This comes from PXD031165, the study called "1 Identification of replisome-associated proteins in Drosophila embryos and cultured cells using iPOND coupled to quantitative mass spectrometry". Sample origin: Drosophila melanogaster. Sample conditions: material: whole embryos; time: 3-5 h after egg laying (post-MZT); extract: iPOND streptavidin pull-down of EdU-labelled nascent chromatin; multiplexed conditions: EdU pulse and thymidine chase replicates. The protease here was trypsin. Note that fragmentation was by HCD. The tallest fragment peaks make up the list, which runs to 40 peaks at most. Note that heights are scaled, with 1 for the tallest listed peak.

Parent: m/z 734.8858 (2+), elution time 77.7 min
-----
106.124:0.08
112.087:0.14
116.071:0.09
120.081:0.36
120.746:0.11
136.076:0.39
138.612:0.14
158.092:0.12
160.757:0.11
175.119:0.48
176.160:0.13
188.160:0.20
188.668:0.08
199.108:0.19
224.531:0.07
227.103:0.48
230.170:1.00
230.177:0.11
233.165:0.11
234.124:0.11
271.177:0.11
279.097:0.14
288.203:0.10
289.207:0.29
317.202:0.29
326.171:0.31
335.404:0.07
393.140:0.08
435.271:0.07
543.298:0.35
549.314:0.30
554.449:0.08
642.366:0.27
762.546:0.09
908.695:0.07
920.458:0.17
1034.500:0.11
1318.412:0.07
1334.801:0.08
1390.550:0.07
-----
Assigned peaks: y1 +R (175.12), y2 +L (288.20), y3 +F (435.27), y4 +N (549.31), b1 +(tmt)-S (317.20), b3 +PE (543.30), b4 +V (642.37), b6 +YD (920.46), b7 +N (1034.50), y1-NH3 (158.09), y2-NH3 (271.18), a1 (289.21), int PE-CO (199.11), int PE (227.10), int YD (279.10), int PEV (326.17), int YDN (393.14), immonium R-NH3 (112.09), immonium F (120.08), immonium Y (136.08), tag ion (230.17)
Possible peptides:
  (tmt)-SPEVYDNFLR (prob. 99%)
Calculated mass: 1467.7561 Da
Error: +0.7 ppm
Cleavages seen: 7 of 9
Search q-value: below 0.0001
Protein's organism: Drosophila melanogaster
Measured neutral mass: 1467.757 Da